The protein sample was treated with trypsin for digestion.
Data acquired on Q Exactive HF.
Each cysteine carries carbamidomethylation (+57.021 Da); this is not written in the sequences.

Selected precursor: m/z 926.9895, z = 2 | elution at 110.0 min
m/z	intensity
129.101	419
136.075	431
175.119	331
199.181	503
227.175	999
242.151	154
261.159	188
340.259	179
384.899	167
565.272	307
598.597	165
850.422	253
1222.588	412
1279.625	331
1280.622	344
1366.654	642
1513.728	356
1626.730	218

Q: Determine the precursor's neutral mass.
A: 1851.964 Da = 2 × (m/z − 1.00728).

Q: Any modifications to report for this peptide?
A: No reportable modification.

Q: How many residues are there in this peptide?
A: 15 residues in total.

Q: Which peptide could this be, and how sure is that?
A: ILLFSGPQFWVFQDR, 99%

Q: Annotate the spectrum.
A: 175.119 [y1] | 199.181 [a2] | 227.175 [b2] | 261.159 [int. LF] | 340.259 [b3] | 565.272 [y4] | 850.422 [y6] | 1222.588 [y9] | 1279.625 [y10] | 1280.622 [y10 13C] | 1366.654 [y11] | 1513.728 [y12]